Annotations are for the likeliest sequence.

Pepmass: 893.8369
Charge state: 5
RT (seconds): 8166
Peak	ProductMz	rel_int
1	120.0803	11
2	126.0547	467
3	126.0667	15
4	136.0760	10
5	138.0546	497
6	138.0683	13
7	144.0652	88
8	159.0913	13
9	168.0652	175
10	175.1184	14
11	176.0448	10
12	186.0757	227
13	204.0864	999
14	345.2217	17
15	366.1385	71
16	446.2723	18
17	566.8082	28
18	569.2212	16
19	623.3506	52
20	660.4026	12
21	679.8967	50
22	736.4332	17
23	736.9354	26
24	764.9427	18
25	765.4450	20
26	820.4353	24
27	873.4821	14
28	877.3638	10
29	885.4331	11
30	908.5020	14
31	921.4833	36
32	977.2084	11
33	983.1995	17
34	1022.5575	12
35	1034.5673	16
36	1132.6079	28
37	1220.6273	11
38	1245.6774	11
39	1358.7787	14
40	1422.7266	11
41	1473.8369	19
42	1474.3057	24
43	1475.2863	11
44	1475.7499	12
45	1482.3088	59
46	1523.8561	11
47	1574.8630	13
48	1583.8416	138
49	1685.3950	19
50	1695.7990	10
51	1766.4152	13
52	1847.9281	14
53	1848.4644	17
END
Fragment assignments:
  138.05 ox HexNAc fragment
  144.07 ox HexNAc fragment
  168.07 ox HexNAc-2H2O
  175.12 y1+
  186.08 ox HexNAc-H2O
  204.09 ox HexNAc
  345.22 y3+
  366.14 ox HexHexNAc
  446.27 y4+
  566.81 b10++
  623.35 b11++
  660.40 y6+
  679.90 b12++
  736.43 b13++
  736.94 b13++ 13C
  764.94 b14++
  765.45 b14++ 13C
  820.44 y7+
  908.50 b17++
  921.48 y8+
  1034.57 y9+
  1132.61 b10+
  1358.78 b12+
  1482.31 Y0++
  1583.84 Y1++
  1685.40 Y2++
  1766.42 Y3++
Best hit: LSLHRPALEDLLLGSEAN(HexNAc5Hex3)LTC(cam)TLTGLR - 90%
Calculated monoisotopic mass: 4464.1463 Da
Matched intensity: 77%
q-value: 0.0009
Neutral mass: 4464.148 Da

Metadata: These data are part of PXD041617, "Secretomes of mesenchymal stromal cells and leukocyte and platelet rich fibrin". The sample was obtained from Homo sapiens. Sample conditions: material: L-PRF conditioned medium; extract: conditioned medium, 3 kDa ultrafiltration. The protease used was trypsin. Spectra were recorded on LTQ Orbitrap Elite using HCD fragmentation.